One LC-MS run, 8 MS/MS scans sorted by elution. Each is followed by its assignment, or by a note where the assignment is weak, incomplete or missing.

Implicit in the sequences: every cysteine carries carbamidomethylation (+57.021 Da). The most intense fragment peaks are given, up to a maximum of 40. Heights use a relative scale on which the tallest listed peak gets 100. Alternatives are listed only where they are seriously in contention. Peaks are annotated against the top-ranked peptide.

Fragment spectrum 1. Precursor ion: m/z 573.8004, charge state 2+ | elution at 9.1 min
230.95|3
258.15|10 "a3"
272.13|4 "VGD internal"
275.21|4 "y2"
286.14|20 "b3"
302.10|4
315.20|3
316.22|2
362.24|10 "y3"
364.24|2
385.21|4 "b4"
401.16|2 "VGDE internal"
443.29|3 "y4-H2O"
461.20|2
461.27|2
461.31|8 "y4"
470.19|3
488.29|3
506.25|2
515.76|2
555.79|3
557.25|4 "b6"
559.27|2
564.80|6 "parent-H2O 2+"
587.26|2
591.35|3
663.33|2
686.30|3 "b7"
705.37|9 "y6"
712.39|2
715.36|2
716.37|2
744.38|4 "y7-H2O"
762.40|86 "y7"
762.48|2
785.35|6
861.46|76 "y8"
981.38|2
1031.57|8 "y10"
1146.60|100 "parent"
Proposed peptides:
#1 DGIVGDEVSKK - 99%
PTMs: none | Share of listed intensity explained: 87% | Taxon: Saccharomyces cerevisiae | Measured neutral mass: 1145.586 Da

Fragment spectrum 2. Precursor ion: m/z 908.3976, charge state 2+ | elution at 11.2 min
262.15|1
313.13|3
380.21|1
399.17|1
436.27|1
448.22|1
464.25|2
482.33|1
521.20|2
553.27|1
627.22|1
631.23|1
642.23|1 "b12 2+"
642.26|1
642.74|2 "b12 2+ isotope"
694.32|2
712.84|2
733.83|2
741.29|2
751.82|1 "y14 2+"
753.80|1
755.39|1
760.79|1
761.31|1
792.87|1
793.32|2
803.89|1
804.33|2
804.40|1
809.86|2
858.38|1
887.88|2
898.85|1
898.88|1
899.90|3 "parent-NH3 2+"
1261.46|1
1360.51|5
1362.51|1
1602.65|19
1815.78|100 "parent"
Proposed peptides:
#1 TPDSDHDDVGDEVSSIK - 60%
Measured neutral mass: 1814.781 Da

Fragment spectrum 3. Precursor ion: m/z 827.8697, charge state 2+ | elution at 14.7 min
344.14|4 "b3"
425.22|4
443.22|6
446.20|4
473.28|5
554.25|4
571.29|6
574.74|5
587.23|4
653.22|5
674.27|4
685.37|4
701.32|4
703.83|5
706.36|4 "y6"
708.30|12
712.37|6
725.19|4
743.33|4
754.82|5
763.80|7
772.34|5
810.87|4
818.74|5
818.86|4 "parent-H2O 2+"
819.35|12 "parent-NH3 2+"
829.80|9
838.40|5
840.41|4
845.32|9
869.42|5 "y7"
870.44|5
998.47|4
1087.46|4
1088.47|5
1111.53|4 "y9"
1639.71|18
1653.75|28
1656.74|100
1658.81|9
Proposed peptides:
#1 LDDEANQYVEATMR - 90%
PTMs: none | Share of listed intensity explained: 10% | Taxon: Saccharomyces cerevisiae | Measured neutral mass: 1653.725 Da

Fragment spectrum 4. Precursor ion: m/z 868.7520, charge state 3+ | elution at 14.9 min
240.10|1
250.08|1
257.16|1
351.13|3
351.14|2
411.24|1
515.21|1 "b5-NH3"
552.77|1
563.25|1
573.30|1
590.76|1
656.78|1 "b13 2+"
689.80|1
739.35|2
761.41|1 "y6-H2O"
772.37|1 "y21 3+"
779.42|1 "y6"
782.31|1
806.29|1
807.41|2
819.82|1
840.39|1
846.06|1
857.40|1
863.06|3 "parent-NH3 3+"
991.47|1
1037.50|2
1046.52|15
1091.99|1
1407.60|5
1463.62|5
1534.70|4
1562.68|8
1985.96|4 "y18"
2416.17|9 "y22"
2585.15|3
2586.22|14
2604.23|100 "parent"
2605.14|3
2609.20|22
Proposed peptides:
#1 STTNQSPVSDHASPISTDQDLIYK - 60%
Measured neutral mass: 2603.234 Da

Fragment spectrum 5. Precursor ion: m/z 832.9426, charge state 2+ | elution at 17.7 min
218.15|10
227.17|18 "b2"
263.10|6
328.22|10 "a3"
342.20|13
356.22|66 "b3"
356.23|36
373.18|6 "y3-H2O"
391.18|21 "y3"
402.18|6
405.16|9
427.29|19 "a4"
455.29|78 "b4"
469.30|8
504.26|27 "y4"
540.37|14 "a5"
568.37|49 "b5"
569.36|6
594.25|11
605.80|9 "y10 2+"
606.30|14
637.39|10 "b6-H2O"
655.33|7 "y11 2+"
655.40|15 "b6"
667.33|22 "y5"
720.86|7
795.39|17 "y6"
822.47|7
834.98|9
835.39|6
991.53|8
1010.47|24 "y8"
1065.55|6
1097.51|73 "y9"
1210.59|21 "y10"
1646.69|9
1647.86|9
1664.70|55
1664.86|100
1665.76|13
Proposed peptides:
#1 LLEVISSQQYIEDK - 99%
PTMs: none | Share of listed intensity explained: 59% | Taxon: Saccharomyces cerevisiae | Measured neutral mass: 1663.871 Da

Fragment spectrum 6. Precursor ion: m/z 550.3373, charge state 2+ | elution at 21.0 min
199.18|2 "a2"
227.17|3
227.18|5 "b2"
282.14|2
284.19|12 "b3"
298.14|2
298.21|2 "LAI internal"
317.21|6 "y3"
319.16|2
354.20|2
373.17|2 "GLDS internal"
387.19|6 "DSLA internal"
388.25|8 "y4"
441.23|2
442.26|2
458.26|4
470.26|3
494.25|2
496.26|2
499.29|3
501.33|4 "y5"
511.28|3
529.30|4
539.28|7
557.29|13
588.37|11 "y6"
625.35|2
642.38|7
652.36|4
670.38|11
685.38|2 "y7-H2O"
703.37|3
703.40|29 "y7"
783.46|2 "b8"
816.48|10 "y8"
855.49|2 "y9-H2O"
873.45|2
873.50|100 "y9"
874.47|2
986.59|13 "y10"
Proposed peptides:
#1 LIGLDSLAIGK - 99%
PTMs: none | Share of listed intensity explained: 71% | Taxon: Saccharomyces cerevisiae | Measured neutral mass: 1098.660 Da

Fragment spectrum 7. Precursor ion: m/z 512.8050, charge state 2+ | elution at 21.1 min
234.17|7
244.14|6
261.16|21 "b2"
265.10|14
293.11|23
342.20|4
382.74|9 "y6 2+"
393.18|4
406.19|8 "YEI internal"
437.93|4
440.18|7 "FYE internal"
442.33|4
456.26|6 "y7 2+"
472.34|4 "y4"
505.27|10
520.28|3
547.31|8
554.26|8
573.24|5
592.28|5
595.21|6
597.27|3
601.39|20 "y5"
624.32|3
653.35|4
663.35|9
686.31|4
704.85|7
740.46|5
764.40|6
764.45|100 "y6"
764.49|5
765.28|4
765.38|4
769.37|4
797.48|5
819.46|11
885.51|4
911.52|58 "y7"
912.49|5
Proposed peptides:
#1 LFYEIVLK - 99%
PTMs: none | Share of listed intensity explained: 55% | Taxon: Saccharomyces cerevisiae | Measured neutral mass: 1023.595 Da

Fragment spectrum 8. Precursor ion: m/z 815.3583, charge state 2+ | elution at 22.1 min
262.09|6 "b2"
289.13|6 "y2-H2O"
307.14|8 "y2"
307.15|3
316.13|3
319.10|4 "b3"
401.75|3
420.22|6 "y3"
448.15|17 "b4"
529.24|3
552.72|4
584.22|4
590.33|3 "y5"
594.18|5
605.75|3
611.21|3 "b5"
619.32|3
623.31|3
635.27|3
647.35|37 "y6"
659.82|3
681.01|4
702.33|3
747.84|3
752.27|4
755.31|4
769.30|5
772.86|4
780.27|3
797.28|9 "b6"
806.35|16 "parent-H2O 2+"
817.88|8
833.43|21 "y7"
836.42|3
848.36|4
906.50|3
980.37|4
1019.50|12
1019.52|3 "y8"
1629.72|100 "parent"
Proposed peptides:
#1 CTGEYWWGAVLCK - 99%
PTMs: only the fixed ones | Share of listed intensity explained: 70% | Taxon: Saccharomyces cerevisiae | Measured neutral mass: 1628.702 Da

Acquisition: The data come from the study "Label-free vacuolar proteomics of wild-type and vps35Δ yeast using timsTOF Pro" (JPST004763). Derived from Saccharomyces cerevisiae. Vacuoles were isolated from wild-type and vps35 deletion Saccharomyces cerevisiae grown to stationary phase and analysed by label-free proteomics. The aim was to identify retromer cargoes that accumulate in vacuoles when the retromer subunit Vps35 is missing. Isolated vacuoles digested with the iST kit; label-free DDA-PASEF on a timsTOF Pro; searched against UniProt yeast with PEAKS Studio X at 1% FDR. Experimental condition: strain: BY4741; material: isolated vacuoles; genotype: vps35 deletion; time: stationary phase. Digest: trypsin. Data acquired on timsTOF Pro.